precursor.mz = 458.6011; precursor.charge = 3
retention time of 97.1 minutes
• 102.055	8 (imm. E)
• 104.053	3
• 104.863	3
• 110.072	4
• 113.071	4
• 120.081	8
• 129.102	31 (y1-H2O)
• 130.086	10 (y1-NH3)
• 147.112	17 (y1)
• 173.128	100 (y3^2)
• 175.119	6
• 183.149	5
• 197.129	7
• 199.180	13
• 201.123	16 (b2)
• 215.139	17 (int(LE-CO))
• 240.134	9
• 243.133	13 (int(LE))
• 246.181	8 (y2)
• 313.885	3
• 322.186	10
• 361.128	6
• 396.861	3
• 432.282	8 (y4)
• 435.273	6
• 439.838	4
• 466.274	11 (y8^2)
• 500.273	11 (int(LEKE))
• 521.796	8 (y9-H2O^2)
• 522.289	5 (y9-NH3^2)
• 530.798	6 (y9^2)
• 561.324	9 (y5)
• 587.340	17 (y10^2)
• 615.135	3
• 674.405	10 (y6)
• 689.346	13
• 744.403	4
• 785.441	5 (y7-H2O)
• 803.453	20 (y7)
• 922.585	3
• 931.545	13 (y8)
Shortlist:
#1 SLLEKEIESVVK (0.99)
PTMs: none
Chemical formula: C61H108N14O21
Calculated monoisotopic mass: 1372.7813 Da
Error: +0.1 ppm
Bond coverage: 10 of 11
Source protein: Amidohydrolase (BATR1942_02665, A0ABN3Z694)
Protein positions: 273-284

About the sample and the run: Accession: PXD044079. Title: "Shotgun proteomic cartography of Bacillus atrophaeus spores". Organism(s): Bacillus atrophaeus ATCC 9372. Sample details: strain: ATCC 9372; material: spores; extract: SDS-PAGE single band, trypsin digest. Protease: trypsin. The experiment used Q Exactive HF as its mass spectrometer.